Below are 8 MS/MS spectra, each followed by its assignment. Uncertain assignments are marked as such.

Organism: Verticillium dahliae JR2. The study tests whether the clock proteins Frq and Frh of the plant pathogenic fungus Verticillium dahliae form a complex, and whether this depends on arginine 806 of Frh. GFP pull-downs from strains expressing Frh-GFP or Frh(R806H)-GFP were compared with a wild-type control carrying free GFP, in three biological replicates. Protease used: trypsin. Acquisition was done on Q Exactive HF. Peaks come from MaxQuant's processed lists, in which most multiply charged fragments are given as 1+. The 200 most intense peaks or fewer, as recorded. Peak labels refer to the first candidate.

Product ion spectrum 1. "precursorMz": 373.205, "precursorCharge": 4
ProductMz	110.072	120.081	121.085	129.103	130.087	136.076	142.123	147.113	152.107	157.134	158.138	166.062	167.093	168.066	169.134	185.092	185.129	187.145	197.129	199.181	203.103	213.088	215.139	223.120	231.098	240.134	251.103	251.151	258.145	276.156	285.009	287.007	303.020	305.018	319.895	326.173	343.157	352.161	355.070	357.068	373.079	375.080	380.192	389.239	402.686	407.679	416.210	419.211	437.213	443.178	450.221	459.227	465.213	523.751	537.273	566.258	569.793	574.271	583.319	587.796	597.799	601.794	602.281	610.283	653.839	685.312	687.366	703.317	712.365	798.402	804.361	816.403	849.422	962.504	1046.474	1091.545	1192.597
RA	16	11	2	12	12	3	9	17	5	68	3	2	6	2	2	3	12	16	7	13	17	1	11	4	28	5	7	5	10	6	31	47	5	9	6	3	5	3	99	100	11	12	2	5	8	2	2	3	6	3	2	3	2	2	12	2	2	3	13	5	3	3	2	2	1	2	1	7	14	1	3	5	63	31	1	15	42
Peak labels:
mz,ion
147.11,y1 +K
276.16,y2 +E
389.24,y3 +L
583.32,y4 +H(+57.02)
712.37,y5 +E
849.42,y6 +H
962.50,y7 +I
1091.55,y8 +E
1192.60,y9 +T
185.13,b2 +AL
129.10,y1-H2O
130.09,y1-NH3
258.15,y2-H2O
416.21,y6-H2O^2+
537.27,y8-H2O^2+
587.80,y9-H2O^2+
157.13,a2
380.19,int EIH
437.21,int EH(+57.02)L
566.26,int EH(+57.02)LE
574.27,int IHEH(+57.02)
110.07,immonium H
158.14,a2 isotope
Best hit: ALLTEIHEH(+57.02)LEK (confidence 75%); other (confidence 25%)

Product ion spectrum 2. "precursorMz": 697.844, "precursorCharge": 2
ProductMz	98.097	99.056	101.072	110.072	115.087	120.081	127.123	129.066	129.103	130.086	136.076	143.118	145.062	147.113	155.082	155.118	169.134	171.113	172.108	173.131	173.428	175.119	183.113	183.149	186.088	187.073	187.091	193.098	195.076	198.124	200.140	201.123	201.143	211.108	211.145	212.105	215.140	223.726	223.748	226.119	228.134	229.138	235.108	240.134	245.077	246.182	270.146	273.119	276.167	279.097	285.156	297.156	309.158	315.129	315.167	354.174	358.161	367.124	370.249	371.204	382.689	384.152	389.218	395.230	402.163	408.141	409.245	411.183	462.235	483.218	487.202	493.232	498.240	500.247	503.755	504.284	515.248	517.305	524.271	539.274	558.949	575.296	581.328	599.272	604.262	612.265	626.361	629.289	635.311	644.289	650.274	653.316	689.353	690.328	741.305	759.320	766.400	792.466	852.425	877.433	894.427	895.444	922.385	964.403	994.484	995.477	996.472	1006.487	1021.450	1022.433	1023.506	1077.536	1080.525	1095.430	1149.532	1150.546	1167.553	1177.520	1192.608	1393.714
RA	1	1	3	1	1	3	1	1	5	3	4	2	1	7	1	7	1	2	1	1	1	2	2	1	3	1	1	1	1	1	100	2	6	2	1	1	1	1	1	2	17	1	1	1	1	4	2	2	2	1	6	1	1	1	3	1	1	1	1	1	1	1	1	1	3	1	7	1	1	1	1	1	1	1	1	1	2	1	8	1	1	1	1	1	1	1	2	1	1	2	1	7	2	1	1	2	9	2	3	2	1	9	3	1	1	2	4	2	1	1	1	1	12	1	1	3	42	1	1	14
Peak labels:
mz,ion
147.11,y1 +K
246.18,y2 +V
409.25,y3 +Y
524.27,y4 +D
653.32,y5 +E
766.40,y6 +L
895.44,y7 +E
1023.51,y8 +Q
1080.53,y9 +G
1167.55,y10 +S
228.13,b2 +(+57.02)-GL
315.17,b3 +S
500.25,b5 +GQ
629.29,b6 +E
129.10,y1-H2O
130.09,y1-NH3
635.31,y5-H2O
877.43,y7-H2O
297.16,b3-H2O
354.17,b4-H2O
483.22,b5-NH3
612.27,b6-NH3
200.14,a2
145.06,int SG
173.13,int LS-CO
183.11,int LS-H2O
186.09,int GQ
201.12,int LS
245.08,int ED
273.12,int SGQ
279.10,int DY
315.13,int GQE
358.16,int LED
402.16,int SGQE
408.14,int EDY
487.20,int ELED
101.07,immonium Q
136.08,immonium Y
187.09,int GQ isotope
201.14,a2 isotope
229.14,b2 isotope
Best hit: (+57.02)-GLSGQELEDYVK (confidence 55%); other (confidence 45%)

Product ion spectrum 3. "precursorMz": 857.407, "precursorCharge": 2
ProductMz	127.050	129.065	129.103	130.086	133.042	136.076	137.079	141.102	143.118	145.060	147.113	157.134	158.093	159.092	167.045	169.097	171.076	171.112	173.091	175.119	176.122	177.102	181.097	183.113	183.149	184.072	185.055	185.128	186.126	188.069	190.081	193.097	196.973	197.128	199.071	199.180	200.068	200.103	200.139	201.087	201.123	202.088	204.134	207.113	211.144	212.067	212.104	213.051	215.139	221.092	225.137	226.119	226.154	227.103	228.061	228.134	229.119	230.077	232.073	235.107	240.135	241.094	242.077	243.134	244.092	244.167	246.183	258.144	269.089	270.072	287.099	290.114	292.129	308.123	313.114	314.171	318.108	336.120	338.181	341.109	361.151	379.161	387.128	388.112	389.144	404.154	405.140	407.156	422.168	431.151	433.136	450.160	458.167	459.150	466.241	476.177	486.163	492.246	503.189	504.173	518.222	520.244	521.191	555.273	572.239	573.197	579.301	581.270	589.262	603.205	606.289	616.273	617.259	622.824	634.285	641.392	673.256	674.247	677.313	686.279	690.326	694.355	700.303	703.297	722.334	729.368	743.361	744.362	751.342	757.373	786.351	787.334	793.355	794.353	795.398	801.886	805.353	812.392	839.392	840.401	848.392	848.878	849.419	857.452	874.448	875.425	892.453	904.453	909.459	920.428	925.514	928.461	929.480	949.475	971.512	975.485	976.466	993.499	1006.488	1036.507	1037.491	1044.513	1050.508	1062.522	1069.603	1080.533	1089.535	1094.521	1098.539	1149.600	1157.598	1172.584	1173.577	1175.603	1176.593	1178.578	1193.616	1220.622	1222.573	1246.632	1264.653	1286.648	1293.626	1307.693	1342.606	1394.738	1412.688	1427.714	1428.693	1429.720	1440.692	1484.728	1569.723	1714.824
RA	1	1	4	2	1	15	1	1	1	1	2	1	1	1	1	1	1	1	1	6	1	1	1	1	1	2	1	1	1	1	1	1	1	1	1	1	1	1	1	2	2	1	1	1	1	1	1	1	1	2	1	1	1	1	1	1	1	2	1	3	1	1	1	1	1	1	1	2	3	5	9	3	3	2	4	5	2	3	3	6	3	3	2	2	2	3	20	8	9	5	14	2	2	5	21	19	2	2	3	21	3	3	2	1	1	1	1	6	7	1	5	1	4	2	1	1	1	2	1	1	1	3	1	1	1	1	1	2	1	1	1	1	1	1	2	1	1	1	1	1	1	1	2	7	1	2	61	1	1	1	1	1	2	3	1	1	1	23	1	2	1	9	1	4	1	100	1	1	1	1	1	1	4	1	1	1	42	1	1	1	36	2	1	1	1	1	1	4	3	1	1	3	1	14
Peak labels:
mz,ion
175.12,y1 +R
338.18,y2 +Y
466.24,y3 +Q
581.27,y4 +D
694.36,y5 +L
795.40,y6 +T
892.45,y7 +P
993.50,y8 +T
1080.53,y9 +S
1193.62,y10 +I
1264.65,y11 +A
1427.71,y12 +Y
1484.73,y13 +G
230.08,b2 +NN(+0.98)
287.10,b3 +G
450.16,b4 +Y
521.19,b5 +A
634.29,b6 +I
158.09,y1-NH3
874.45,y7-H2O
875.43,y7-NH3
975.49,y8-H2O
976.47,y8-NH3
1062.52,y9-H2O
1175.60,y10-H2O
1176.59,y10-NH3
1246.63,y11-H2O
212.07,b2-H2O
213.05,b2-NH3
269.09,b3-H2O
270.07,b3-NH3
433.14,b4-NH3
503.19,b5-H2O
504.17,b5-NH3
616.27,b6-H2O
617.26,b6-NH3
703.30,b7-H2O
422.17,a4
606.29,a6
848.39,precursor-H2O^2+
157.13,int AI-CO
183.11,int IS-H2O
185.13,int AI
193.10,int GY-CO
197.13,int TL-H2O
201.12,int IS
207.11,int YA-CO
215.14,int TL
221.09,int GY
229.12,int LD
235.11,int YA
244.09,int DQ
292.13,int QY
336.12,int N(+0.98)GY
407.16,int DQY
520.24,int LDQY
555.27,int PTLDQ
136.08,immonium Y
137.08,immonium Y isotope
176.12,y1 isotope
Best hit: NN(+0.98)GYAISTPTLDQYR (confidence 99%)

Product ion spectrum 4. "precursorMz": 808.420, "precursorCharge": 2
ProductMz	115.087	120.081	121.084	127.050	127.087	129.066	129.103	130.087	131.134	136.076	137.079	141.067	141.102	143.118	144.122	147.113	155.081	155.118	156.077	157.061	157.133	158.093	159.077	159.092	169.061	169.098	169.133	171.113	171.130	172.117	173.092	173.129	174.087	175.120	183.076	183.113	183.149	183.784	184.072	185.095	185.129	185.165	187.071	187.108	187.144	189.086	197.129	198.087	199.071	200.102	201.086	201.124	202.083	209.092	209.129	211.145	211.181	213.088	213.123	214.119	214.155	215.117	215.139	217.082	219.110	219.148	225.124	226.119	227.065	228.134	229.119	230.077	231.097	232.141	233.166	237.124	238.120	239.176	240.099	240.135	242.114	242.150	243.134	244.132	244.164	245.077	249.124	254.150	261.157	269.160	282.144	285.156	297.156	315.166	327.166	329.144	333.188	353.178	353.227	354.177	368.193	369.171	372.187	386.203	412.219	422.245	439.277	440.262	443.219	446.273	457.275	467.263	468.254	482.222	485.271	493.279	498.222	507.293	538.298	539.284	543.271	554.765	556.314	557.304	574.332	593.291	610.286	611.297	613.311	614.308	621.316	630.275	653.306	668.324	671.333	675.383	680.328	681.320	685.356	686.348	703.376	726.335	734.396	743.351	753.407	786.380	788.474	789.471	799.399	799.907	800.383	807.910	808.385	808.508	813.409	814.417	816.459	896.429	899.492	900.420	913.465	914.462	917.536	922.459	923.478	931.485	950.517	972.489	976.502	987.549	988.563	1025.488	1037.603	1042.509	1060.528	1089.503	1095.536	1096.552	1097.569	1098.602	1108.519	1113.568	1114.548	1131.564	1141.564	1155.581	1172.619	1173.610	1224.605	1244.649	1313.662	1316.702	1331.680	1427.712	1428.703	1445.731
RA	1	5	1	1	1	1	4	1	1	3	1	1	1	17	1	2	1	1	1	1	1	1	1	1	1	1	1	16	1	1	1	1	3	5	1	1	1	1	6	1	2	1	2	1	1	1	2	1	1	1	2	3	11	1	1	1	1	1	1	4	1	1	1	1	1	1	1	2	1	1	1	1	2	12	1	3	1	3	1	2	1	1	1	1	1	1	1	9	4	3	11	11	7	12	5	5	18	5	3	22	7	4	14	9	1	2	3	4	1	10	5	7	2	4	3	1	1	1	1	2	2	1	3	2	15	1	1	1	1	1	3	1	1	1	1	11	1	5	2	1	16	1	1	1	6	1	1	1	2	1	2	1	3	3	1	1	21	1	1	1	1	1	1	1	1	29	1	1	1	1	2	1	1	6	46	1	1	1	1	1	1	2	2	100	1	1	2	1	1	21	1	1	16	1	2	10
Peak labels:
mz,ion
175.12,y1 +R
232.14,y2 +G
333.19,y3 +T
446.27,y4 +I
574.33,y5 +Q
703.38,y6 +E
816.46,y7 +L
931.49,y8 +D
1060.53,y9 +E
1131.56,y10 +A
1244.65,y11 +L
1331.68,y12 +S
1445.73,y13 +N
171.11,b2 +AV
285.16,b3 +N
372.19,b4 +S
485.27,b5 +L
556.31,b6 +A
685.36,b7 +E
800.38,b8 +D
913.47,b9 +L
1042.51,b10 +E
158.09,y1-NH3
215.12,y2-NH3
557.30,y5-NH3
686.35,y6-NH3
914.46,y8-NH3
1114.55,y10-NH3
1313.66,y12-H2O
1427.71,y13-H2O
1428.70,y13-NH3
354.18,b4-H2O
467.26,b5-H2O
538.30,b6-H2O
539.28,b6-NH3
668.32,b7-NH3
896.43,b9-NH3
1025.49,b10-NH3
143.12,a2
457.28,a5
141.07,int TG-H2O
157.13,int LA-CO
159.08,int TG
173.09,int AE-CO
173.13,int SL-CO
174.09,int NS-CO
183.08,int AE-H2O
183.11,int SL-H2O
184.07,int NS-H2O
185.13,int LA
187.14,int IT-CO
197.13,int IT-H2O
201.09,int AE
201.12,int SL
202.08,int NS
214.12,int VN
214.16,int QI-CO
215.14,int IT
217.08,int ED-CO
225.12,int LE-H2O
227.07,int ED-H2O
229.12,int DL
242.15,int QI
243.13,int LE
245.08,int ED
297.16,int NSL-H2O
315.17,int NSL
386.20,int NSLA
144.12,a2 isotope
172.12,b2 isotope
Best hit: AVNSLAEDLEQITGR (confidence 99%)

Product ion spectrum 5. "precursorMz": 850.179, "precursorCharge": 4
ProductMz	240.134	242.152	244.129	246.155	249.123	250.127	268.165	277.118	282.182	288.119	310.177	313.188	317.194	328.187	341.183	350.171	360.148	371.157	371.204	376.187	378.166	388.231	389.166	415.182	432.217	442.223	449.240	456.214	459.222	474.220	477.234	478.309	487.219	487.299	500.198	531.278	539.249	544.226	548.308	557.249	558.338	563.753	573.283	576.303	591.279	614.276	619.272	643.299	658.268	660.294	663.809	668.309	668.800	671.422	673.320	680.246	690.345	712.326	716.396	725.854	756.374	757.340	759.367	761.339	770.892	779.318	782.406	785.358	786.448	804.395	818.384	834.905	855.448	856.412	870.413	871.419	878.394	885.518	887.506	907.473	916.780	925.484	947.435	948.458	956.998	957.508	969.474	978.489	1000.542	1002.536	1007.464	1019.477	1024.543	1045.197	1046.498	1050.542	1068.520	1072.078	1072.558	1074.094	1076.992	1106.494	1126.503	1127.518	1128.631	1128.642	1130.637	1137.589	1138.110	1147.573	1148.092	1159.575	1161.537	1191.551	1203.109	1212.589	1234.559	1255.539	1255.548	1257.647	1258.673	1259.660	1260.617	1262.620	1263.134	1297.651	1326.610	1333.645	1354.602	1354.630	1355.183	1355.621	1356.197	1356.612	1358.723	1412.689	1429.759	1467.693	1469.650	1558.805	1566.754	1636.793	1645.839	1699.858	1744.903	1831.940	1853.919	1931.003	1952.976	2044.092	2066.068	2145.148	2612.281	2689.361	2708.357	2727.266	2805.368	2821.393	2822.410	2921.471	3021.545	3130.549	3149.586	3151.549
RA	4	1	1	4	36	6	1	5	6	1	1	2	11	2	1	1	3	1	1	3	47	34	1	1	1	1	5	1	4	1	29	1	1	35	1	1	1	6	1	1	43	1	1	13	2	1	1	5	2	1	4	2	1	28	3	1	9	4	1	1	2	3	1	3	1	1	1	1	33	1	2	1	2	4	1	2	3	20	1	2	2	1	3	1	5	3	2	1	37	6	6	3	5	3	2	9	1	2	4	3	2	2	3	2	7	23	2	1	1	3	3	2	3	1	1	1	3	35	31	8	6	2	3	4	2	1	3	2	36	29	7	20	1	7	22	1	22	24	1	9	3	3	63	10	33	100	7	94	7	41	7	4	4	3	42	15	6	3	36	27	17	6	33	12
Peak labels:
mz,ion
246.16,y2 +AR
317.19,y3 +A
388.23,y4 +A
487.30,y5 +V
558.34,y6 +A
671.42,y7 +I
786.45,y8 +D
885.52,y9 +V
1000.54,y10 +D
1128.64,y11 +K
1358.72,y13 +TE
1429.76,y14 +A
1558.81,y15 +E
1645.84,y16 +S
1744.90,y17 +V
1831.94,y18 +S
1931.00,y19 +V
2044.09,y20 +I
1072.08,y21^2+ +V
2708.36,y26
2822.41,y27 +N
2921.47,y28 +V
3149.59,y30 +EV
1050.54,y30^3+
249.12,b2 +TF
378.17,b3 +E
477.23,b4 +V
576.30,b5 +V
690.35,b6 +N
1126.50,b10
1255.55,b11 +E
1354.60,b12 +V
1467.69,b13 +I
1566.75,b14 +V
2612.28,b24
2727.27,b25 +D
371.20,y4-NH3
770.89,y15-H2O^2+
907.47,y18-H2O^2+
957.00,y19-H2O^2+
1203.11,y23-H2O^2+
2805.37,y27-NH3
459.22,b4-H2O
673.32,b6-NH3
856.41,b8-H2O
1636.79,b15-NH3
350.17,a3
449.24,a4
548.31,a5
1326.61,a12
242.15,int AVA
244.13,int KD
277.12,int FE
288.12,int SEA
310.18,int EVV-H2O
313.19,int VVN
328.19,int EVV
376.19,int FEV
389.17,int SEAT
474.22,int TEKD
250.13,b2 isotope
957.51,y19-H2O^2+ isotope
Best hit: TFEVVNPSTEEVIVSVSEATEKDVDIAVAAAR + a sodium ion in place of a proton (+21.982 Da) (site open) (confidence 90%)

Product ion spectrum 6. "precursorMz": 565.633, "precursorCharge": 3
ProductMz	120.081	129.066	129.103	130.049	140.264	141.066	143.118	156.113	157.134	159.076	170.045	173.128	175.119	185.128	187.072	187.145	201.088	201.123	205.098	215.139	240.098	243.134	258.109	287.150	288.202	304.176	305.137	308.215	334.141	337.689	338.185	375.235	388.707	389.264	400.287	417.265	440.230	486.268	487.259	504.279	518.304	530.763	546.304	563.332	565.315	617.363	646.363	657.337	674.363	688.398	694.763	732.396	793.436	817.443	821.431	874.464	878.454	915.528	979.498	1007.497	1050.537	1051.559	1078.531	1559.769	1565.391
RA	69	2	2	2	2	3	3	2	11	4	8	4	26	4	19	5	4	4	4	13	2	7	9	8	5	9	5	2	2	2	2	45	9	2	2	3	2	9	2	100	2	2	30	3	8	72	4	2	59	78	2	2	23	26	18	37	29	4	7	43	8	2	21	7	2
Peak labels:
mz,ion
175.12,y1 +R
288.20,y2 +I
375.24,y3 +S
504.28,y4 +E
617.36,y5 +L
688.40,y6 +A
817.44,y7 +E
874.46,y8 +G
304.18,b2 +FR
417.27,b3 +L
546.30,b4 +E
674.36,b5 +Q
821.43,b6 +F
878.45,b7 +G
1007.50,b8 +E
1078.53,b9 +A
486.27,y4-H2O
287.15,b2-NH3
657.34,b5-NH3
530.76,b9-H2O^2+
389.26,a3
646.36,a5
793.44,a6
979.50,a8
1050.54,a9
157.13,int AL-CO
159.08,int GE-CO
173.13,int SI-CO
185.13,int AL
187.07,int GE
201.09,int EA
201.12,int SI
205.10,int FG
215.14,int LE-CO
240.10,int EQ-H2O
243.13,int LE
258.11,int EQ
334.14,int FGE
120.08,immonium F
Best hit: FRLEQFGEALESIR (confidence 99%)

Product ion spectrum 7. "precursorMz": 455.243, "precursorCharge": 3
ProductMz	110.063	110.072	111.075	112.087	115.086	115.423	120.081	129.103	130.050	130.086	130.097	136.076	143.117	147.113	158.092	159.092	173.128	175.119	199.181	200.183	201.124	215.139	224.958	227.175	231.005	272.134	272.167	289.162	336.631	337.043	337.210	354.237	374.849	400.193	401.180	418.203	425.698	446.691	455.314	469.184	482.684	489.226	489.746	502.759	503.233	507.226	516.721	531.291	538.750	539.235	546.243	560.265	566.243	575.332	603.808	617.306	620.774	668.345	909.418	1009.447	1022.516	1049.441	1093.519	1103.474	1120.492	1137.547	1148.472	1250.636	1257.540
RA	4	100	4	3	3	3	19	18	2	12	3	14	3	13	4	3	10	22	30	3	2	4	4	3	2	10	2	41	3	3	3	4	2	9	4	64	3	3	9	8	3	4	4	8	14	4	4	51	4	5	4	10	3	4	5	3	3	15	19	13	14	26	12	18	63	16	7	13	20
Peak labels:
mz,ion
147.11,y1 +K
1022.52,y9
1137.55,y10 +D
1250.64,y11 +I
227.18,b2 +LI
129.10,y1-H2O
130.09,y1-NH3
502.76,y9-H2O^2+
560.27,y10-H2O^2+
617.31,y11-NH3^2+
199.18,a2
200.18,a2 isotope
Best hit: LIDLNAPTEIVK with a calcium ion in place of two protons (+37.947 Da); the site is not settled (confidence 40%); other (confidence 60%)

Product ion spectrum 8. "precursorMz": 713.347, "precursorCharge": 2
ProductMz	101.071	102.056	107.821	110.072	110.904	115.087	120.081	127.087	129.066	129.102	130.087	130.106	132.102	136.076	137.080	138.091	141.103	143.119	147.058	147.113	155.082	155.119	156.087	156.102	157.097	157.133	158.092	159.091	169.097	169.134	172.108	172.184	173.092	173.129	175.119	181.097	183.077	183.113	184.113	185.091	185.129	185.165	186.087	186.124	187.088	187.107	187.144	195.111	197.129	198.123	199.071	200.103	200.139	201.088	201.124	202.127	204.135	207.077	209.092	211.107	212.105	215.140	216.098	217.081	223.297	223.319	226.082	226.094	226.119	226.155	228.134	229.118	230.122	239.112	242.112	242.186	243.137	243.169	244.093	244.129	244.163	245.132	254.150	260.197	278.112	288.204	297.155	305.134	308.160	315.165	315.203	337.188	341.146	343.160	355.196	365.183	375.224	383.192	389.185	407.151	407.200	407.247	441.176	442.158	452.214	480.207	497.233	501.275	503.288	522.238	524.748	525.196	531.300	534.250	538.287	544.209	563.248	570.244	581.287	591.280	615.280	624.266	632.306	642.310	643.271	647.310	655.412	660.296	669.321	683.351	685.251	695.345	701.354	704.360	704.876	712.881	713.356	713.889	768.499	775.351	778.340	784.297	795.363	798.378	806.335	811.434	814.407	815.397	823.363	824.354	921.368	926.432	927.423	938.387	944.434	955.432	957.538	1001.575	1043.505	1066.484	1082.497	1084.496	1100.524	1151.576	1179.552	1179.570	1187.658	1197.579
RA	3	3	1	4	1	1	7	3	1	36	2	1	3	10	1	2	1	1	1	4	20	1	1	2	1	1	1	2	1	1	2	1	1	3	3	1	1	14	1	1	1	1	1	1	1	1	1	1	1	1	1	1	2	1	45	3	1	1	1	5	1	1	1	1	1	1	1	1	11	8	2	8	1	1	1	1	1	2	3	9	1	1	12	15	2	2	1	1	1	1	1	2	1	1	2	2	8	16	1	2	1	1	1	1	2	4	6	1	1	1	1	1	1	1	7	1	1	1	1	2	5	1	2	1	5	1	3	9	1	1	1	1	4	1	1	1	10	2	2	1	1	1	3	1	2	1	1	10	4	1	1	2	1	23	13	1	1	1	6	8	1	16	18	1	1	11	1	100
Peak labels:
mz,ion
132.10,y1 +L
260.20,y2 +K
375.22,y3 +D
538.29,y4 +Y
701.35,y5 +Y
815.40,y6 +N
944.43,y7 +E
1043.51,y8 +V
1100.52,y9 +G
1197.58,y10 +P
229.12,b2 +EV
383.19,b4 +PG
242.19,y2-H2O
243.17,y2-NH3
926.43,y7-H2O
1179.57,y10-H2O
211.11,b2-H2O
308.16,b3-H2O
365.18,b4-H2O
102.06,a1
201.12,a2
355.20,a4
127.09,int PG-CO
129.10,int GV-CO
155.08,int PG
157.10,int GV
169.13,int VP-CO
197.13,int VP
216.10,int EN-CO
226.08,int EN-H2O
244.09,int EN
244.13,int DK
254.15,int VPG
278.11,int NY
343.16,int VEN
441.18,int NYY
442.16,int YYD
497.23,int PGVEN
660.30,int PGVENY
136.08,immonium Y
130.11,int GV-CO isotope
137.08,immonium Y isotope
156.09,int PG isotope
202.13,a2 isotope
230.12,b2 isotope
245.13,int DK isotope
Best hit: EVPGVENYYDKL (confidence 99%)